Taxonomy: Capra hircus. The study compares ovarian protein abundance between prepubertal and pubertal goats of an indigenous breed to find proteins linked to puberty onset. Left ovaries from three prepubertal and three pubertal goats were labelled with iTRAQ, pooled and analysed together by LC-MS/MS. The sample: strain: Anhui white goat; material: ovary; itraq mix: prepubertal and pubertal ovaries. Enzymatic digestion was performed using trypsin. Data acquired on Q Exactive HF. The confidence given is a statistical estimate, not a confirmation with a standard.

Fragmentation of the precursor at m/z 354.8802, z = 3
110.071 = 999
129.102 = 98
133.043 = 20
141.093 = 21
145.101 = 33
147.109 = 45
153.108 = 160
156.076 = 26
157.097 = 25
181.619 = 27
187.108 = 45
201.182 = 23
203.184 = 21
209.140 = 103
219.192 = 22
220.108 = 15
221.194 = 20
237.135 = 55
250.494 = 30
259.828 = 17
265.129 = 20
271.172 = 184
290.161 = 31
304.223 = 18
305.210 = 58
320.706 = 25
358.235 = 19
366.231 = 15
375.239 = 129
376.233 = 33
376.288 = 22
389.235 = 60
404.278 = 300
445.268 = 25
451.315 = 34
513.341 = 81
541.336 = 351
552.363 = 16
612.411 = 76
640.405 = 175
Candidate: (+304.21)-VHVHVAP
Reliability: high
Modified residues: an iTRAQ 8-plex tag on the N-terminus
Mass error: -9.5 ppm
Explained intensity: 73%
Bonds covered: 5 of 6
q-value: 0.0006
Order taken from the database: A6-P7
Fragment matches:
187.108	y2 +AP
404.278	b1 +(+304.21)-V
541.336	b2 +H
271.172	b2++
640.405	b3 +V
320.706	b3++
389.235	b4++ +H
376.288	a1
513.341	a2
612.411	a3
209.140	int. HV-CO
237.135	int. HV
110.071	immonium H
305.210	cleaved tag